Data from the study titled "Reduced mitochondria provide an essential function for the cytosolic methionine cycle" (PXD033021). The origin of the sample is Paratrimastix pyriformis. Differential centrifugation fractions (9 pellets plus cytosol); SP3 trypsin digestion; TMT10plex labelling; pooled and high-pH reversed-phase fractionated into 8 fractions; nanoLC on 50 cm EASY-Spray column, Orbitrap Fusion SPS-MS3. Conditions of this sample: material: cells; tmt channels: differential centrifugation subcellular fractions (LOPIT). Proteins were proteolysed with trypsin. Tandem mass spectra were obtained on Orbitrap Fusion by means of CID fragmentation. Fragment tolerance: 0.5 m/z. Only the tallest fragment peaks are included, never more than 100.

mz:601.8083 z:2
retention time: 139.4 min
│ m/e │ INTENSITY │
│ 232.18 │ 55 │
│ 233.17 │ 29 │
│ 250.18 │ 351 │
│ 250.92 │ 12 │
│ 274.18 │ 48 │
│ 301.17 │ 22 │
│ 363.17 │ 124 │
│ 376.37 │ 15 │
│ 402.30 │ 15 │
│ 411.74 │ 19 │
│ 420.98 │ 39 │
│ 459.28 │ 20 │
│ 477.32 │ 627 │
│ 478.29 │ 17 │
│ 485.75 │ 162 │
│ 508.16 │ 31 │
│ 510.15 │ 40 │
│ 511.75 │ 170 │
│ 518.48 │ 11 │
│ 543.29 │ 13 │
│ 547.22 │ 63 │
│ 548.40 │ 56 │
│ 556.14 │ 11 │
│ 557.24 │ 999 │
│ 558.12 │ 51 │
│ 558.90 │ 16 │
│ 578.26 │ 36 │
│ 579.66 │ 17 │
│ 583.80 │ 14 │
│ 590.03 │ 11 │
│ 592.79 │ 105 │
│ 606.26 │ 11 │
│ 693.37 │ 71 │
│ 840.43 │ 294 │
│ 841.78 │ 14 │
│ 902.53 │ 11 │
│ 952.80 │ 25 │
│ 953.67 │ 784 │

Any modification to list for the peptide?
Yes, the peptide carries a TMT 6/10/11-plex tag on the N-terminus and carbamidomethylation on C8.

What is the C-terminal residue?
A, that is, alanine.

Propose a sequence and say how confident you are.
[+229.1629]-ATGFSFLC[+57.0215]A - 0.99

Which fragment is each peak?
953.67 = b7, 250.18 = y2, 840.43 = b6, 363.17 = y3, 592.79 = prec-H2O++, 693.37 = b5, 232.18 = y2-H2O, 510.15 = y4, 578.26 = a4, 301.17 = b1, 459.28 = b3, 402.30 = b2

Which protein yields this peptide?
pyruvate dehydrogenase (NADP(+)) (B0F472), residues 134 to 142 (shared; other genes: 1).

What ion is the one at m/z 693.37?
What appears at m/z 693.37 is b5, namely the first 5 residues (ATGFS), charge 1+.